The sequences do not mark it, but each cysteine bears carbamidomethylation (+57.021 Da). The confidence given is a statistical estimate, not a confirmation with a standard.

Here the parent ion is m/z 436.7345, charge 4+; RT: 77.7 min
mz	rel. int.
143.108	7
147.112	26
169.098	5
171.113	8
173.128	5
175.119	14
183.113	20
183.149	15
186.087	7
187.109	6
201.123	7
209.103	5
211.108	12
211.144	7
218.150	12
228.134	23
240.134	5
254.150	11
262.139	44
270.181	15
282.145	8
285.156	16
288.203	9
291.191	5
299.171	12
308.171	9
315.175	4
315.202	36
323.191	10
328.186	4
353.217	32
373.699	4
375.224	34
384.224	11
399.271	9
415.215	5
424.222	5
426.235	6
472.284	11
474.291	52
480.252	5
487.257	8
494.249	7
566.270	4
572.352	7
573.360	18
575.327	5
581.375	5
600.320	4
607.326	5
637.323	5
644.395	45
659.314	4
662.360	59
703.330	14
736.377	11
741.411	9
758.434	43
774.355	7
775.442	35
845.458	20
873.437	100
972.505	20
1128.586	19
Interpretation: VAHWIEHVVGATEPAK (prob. 99%)
Mods: none
Molecular formula: C80H122N22O22
Theoretical neutral mass: 1742.9104 Da
Precursor mass error: -0.9 ppm
Share of listed intensity explained: 29%
Bonds covered: 11 of 15
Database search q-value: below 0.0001
From protein: Uncharacterized protein (g.16029, A0A1B6GEX7)
Position in protein: 125-140
Order not fixed by the main ion series: V1-A2, I5-E6, V9-G10, T12-E13
Annotation: 147.112 = y1; 171.113 = b2; 201.123 = y2-17; 218.150 = y2; 228.134 = int(VGA); 308.171 = b3; 315.202 = y3; 426.235 = y4-18; 494.249 = b4; 566.270 = int(HWIE); 600.320 = b11(2+); 736.377 = b6; 873.437 = b7; 972.505 = b8; 1128.586 = b10

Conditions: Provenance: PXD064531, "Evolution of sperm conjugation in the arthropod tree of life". Experimental condition: organism: Cuerna striata; material: spermatostyles (pooled from several males); extract: SDS-PAGE gel slice, in-gel tryptic digest; fraction: gel slice 2. Proteins were cut into peptides with trypsin. Mass spectrometer: Orbitrap Fusion Lumos.